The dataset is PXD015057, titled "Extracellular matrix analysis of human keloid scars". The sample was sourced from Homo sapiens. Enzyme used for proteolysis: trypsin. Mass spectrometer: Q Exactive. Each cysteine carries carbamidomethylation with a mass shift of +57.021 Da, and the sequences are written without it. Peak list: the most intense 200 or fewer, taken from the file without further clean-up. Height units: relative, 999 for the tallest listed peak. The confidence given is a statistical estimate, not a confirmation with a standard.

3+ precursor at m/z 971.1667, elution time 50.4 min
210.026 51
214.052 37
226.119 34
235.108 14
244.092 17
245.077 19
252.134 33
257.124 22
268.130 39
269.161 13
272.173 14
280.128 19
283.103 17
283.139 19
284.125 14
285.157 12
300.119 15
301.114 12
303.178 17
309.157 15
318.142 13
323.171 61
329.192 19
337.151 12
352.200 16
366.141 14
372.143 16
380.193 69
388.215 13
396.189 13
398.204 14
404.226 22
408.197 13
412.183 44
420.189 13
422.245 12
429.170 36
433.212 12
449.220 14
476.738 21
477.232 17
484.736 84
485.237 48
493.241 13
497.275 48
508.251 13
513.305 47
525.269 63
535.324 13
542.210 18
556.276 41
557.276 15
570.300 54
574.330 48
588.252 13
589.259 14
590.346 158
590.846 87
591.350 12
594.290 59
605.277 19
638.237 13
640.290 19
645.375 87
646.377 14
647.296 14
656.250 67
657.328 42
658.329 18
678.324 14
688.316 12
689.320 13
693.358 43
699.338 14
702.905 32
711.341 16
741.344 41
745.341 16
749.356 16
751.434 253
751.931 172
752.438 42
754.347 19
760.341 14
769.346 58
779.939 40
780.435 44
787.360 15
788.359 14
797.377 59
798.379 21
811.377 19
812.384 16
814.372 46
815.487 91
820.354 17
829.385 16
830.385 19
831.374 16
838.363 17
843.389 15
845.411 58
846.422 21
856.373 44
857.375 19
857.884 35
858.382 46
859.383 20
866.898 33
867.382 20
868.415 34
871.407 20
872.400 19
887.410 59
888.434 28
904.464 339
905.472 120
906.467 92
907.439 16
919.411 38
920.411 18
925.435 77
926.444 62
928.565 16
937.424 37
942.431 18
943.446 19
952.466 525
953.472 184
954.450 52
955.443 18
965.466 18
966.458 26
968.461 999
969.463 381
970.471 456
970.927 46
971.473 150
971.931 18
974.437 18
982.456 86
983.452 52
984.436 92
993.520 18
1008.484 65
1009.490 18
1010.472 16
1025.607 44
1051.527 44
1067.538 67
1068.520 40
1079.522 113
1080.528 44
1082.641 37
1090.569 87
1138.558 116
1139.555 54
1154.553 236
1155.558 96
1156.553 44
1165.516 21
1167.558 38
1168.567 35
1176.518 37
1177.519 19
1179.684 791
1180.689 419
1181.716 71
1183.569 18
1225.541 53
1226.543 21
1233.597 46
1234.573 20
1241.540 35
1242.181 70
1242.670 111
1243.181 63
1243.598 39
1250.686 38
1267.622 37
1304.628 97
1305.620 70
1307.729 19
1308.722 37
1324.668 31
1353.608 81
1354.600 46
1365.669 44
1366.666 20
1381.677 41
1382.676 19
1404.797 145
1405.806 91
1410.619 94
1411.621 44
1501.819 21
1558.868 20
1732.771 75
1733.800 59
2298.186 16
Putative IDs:
  GDAGQPGEKGSP[Oxidation]GAQGPPGAPGPLGIAGITGAR, 0.35
Precursor neutral mass: 2910.478 Da
Interpreted peaks: y3 = 303.178; y4 = 404.226; y6 = 574.330; y7 = 645.375; y9 = 815.487; y10 = 928.565; y11 = 1025.607; y11(2+) = 513.305; y12 = 1082.641; y13 = 1179.684; y13(2+) = 590.346; y15 = 1307.729; y16 = 1404.797; y16(2+) = 702.905; y17 = 1501.819; y17(2+) = 751.434; y18 = 1558.868; y18(2+) = 779.939; b3 = 244.092; b4 = 301.114; b5 = 429.170; b11 = 984.436; b14 = 1225.541; b15 = 1353.608; b16 = 1410.619; b17(2+) = 754.347; b19(2+) = 831.374; b20 = 1732.771; b20(2+) = 866.898; b4-H2O = 283.103; b9-NH3(2+) = 412.183; b17-H2O(2+) = 745.341; b20-H2O(2+) = 857.884; b20-NH3(2+) = 858.382; b25-H2O(2+) = 1068.520; b31-H2O(2+) = 1324.668; parent-NH3(3+) = 965.466; int(PGA) = 226.119; int(GPP) = 252.134; int(AGQ) = 257.124; int(GQP) = 283.139; int(PGE) = 284.125; int(GPPG) = 309.157; int(PPGA) = 323.171; int(QGPP) = 380.193; int(PGPLGI) = 535.324; int(PGEKGS) = 556.276; int(PGEKGS) isotope = 557.276; y13(2+) isotope = 590.846; y13(2+) 2nd isotope = 591.350; y7 isotope = 646.377; y17(2+) isotope = 751.931; y17(2+) 2nd isotope = 752.438; y18(2+) isotope = 780.435; y13 isotope = 1180.689; b14 isotope = 1226.543; b15 isotope = 1354.600; y16 isotope = 1405.806; b16 isotope = 1411.621